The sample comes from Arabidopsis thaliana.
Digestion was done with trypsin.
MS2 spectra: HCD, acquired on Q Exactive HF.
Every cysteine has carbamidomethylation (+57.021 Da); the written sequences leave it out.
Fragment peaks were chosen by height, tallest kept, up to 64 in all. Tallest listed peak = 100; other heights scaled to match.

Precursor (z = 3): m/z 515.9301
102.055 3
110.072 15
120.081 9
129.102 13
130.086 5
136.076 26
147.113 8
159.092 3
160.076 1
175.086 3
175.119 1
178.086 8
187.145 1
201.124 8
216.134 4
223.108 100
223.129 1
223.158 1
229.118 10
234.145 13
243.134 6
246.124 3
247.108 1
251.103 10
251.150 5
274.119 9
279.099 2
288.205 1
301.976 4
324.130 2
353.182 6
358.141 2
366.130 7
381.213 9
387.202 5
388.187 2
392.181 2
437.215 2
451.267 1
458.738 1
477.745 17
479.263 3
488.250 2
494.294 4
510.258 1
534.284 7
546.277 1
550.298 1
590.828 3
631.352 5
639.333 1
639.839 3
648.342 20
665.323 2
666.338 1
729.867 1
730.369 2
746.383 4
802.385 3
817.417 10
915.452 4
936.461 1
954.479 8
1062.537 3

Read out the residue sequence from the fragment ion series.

The precursor appears at m/z 515.9301 with charge 3+; its neutral mass is 1544.768 Da.

The y series goes from the C-terminus, and its starting value is water plus a proton (19.018):
y1 147.113: +128.095 = K
y2 234.145: +87.032 = S
y3 381.213: +147.068 = F
y4 494.294: +113.081 = L/I
y5 631.352: +137.058 = H
y6 746.383: +115.031 = D
y7 817.417: +71.034 = A
y8 954.479: +137.062 = H
Interval from the last y ion to the full peptide (MH+): 591.30 = a stretch that the mass alone does not identify

b series, reading in from the N-terminus, initial value a proton (1.007):
b2 251.103: +250.096 = tentatively S + Y, order unknown
b3 366.130: +115.027 = D

Joining the ladders at b 366.130 and y 954.479: 226.17 = a mass that would fit L/I + L/I

What the steps support is [250.096]D[226.17]HADHLFSK; they leave the rest open. I and L are not distinguished.

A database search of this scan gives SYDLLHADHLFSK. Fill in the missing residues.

SY accounts for the 250.096 gap (calc. 250.095).
LL accounts for the 226.17 gap (calc. 226.168).
The whole peptide comes to 1544.762 Da, against 1544.768 measured.

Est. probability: 0.99
Interpreted peaks:
a2: 223.108
immonium Y: 136.076
y11²⁺: 648.342
y8²⁺: 477.745
immonium H: 110.072
y2: 234.145
y1-H2O: 129.102
internal DL: 229.118
y7: 817.417
b2: 251.103
y3: 381.213
immonium F: 120.081
y1: 147.113
internal DL-CO: 201.124
y8: 954.479
y9²⁺: 534.284
b3: 366.130
y5: 631.352
y1-NH3: 130.086
internal LH: 251.150
y6: 746.383
y4: 494.294
y2-H2O: 216.134
y10²⁺: 590.828
internal DLLH: 479.263
internal YD: 279.099
internal HAD: 324.130
internal YDL: 392.181
internal LHAD: 437.215
y12²⁺ 13C: 730.369
y12²⁺: 729.867
y11-H2O²⁺: 639.333
p-NH3³⁺: 510.258
y8-H2O: 936.461